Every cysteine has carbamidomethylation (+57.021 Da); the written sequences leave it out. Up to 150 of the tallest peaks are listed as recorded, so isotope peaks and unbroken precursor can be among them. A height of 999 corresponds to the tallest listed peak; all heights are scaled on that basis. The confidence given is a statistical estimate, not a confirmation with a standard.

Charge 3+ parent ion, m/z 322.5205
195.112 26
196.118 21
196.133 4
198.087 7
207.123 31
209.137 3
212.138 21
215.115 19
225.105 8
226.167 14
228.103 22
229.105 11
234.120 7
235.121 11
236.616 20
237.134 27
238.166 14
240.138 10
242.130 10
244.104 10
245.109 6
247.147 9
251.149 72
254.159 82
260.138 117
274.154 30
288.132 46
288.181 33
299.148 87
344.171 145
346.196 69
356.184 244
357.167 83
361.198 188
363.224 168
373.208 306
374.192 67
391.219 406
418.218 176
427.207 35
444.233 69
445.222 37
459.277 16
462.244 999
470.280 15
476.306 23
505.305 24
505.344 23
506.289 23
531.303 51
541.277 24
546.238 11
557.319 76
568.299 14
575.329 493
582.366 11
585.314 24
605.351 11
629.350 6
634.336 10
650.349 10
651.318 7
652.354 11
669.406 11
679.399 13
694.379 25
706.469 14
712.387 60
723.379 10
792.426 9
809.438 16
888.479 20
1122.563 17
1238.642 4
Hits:
#1 RPHITWR (99%)
Mods: none | Chemical formula: C44H68N16O9 | Monoisotopic mass: 964.5355 Da | Matched intensity: 71% | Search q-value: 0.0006 | Protein: Elongator complex protein 1 (Elp1, Q7TT37) | Position in protein: 195-201 | Taxon: Mus musculus | Observed mass: 964.540 Da | Order not fixed by the main ion series: W6-R7
Fragment assignments: 361.20 -> y2, 462.24 -> y3, 575.33 -> y4, 712.39 -> y5, 809.44 -> y6, 254.16 -> b2, 391.22 -> b3, 605.35 -> b5, 344.17 -> y2-NH3, 444.23 -> y3-H2O, 445.22 -> y3-NH3, 557.32 -> y4-H2O, 694.38 -> y5-H2O, 237.13 -> b2-NH3, 373.21 -> b3-H2O, 374.19 -> b3-NH3, 226.17 -> a2, 363.22 -> a3, 251.15 -> int HI, 260.14 -> int TW-CO, 288.13 -> int TW

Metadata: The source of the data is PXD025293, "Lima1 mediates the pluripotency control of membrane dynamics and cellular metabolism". The analysed material came from Mus musculus. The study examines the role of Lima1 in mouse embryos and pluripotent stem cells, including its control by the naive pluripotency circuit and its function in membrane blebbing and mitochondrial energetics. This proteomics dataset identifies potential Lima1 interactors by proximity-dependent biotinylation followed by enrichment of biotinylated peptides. For digestion, trypsin was used. Spectra from timsTOF Pro. The peak lists were processed by MaxQuant, which moves fragments of known charge to their 1+ m/z.